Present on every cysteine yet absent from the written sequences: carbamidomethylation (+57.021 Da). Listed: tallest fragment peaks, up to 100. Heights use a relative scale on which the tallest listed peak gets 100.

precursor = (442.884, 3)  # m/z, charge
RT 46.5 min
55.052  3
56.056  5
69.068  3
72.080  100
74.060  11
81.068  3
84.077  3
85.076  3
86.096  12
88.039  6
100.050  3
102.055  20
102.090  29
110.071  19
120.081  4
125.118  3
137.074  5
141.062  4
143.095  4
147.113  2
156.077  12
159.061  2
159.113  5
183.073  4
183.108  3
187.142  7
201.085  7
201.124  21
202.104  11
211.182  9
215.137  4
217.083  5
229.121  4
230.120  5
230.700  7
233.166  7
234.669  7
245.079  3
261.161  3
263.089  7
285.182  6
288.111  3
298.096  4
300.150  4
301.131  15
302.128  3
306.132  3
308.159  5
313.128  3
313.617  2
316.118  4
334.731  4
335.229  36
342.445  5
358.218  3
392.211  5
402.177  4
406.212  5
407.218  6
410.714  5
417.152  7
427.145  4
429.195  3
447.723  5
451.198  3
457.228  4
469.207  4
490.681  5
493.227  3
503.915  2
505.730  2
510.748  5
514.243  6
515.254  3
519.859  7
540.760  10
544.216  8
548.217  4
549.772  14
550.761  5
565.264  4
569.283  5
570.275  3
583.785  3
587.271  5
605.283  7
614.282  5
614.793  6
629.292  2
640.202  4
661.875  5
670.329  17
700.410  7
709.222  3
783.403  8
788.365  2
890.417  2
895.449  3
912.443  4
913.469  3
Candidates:
#1 VEADELTYHLH, confident
Chemical formula: C59H87N15O20; Intensity explained: 45%; Cleavages seen: 9 of 10; Organism: Haloferax mediterranei; Order taken from the database: H9-L10
Explained peaks: 72.080 is Imm-V | 201.124 is a2 | 102.055 is Imm-E | 110.071 is Imm-H | 670.329 is y5 | 549.772 is y9(2+) | 86.096 is Imm-L/I | 156.077 is y1 | 74.060 is Imm-T | 540.760 is y9-H2O(2+) | 783.403 is y6 | 544.216 is b5 | 605.283 is y10-H2O(2+) | 514.243 is y8(2+) | 88.039 is Imm-D | 392.211 is y6(2+) | 447.723 is y7-H2O(2+) | 614.282 is y10(2+) | 569.283 is y4 | 406.212 is y3 | 912.443 is y7 | 229.121 is b2 | 300.150 is b3 | 402.177 is internal TYH | 429.195 is internal ADEL

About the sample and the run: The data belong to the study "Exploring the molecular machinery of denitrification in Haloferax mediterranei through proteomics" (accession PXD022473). The specimen is from Haloferax mediterranei ATCC 33500. Proteolysis was carried out with trypsin. Fragmentation = CID.